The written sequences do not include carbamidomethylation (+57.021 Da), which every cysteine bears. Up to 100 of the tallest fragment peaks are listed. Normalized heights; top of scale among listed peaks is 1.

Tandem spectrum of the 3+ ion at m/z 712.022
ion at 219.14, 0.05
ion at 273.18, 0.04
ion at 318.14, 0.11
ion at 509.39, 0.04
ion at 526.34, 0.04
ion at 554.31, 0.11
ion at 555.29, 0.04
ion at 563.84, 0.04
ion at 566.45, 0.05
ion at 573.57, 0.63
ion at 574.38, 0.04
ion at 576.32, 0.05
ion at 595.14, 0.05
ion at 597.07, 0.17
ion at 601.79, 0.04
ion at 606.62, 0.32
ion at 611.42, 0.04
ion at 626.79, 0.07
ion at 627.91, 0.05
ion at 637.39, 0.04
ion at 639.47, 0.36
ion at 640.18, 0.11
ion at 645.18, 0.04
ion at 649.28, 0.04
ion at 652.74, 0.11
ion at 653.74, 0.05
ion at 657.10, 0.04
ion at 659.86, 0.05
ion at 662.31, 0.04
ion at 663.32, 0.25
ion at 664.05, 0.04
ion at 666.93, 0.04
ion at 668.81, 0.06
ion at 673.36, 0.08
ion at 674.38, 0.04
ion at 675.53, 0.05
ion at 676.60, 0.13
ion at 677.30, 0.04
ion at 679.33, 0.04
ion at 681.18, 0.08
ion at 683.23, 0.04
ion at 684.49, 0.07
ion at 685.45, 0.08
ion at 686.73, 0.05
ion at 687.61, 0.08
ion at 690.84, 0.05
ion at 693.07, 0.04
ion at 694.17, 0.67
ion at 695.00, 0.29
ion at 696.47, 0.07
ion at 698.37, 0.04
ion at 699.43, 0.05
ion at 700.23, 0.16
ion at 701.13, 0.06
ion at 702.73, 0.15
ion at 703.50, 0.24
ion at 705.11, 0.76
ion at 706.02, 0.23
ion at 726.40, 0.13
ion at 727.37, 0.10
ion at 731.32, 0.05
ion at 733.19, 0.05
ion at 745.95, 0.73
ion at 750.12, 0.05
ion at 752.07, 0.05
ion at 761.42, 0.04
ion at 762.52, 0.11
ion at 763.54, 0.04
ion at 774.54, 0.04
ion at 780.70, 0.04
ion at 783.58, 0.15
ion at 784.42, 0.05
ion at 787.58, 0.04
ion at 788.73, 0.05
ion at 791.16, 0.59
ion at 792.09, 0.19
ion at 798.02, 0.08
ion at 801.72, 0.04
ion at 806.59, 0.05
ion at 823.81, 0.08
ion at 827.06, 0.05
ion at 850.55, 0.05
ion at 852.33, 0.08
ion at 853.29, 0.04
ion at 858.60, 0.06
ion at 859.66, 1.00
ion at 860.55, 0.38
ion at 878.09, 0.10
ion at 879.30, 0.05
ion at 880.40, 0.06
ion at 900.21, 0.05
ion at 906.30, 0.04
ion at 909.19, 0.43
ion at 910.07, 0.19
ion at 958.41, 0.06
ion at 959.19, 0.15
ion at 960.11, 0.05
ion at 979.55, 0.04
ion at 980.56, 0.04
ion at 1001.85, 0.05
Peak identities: 219.14 b2, 318.14 b3, 554.31 b5, 555.29 b5 isotope, 573.57 y15+++, 606.62 y16+++, 611.42 b6, 639.47 y17+++, 663.32 y18+++, 676.60 y11++, 705.11 y12++, 726.40 b7, 762.52 y13++, 774.54 y6, 783.58 b8, 784.42 b8 isotope, 791.16 y14++, 859.66 y15++, 880.40 b9, 909.19 y16++
Peptide: FAVVHGDGPRPNISFFSMR
Estimated confidence: very high
Competing matches: none close
Mods: none; Elemental formula: C97H144N28O25S; Calculated monoisotopic mass: 2133.0578 Da; Intensity explained: 43%; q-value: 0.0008; Protein's organism: Chlamydomonas reinhardtii; Order taken from the database: R10-I13, S14-R19

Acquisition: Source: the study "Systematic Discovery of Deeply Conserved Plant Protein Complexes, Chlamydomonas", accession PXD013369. Species: Chlamydomonas reinhardtii. Sample details: run type: fraction series; strain: UTEX 2337 (cell wall-less); material: whole cells; extract: nuclear extract (CelLytic PN kit); method: size exclusion fractionation (BioSep-SEC-s4000), Orbitrap Fusion; fraction: 34. Proteolysis was carried out with trypsin. Low-resolution MS/MS; allow 0.5 m/z on fragment masses.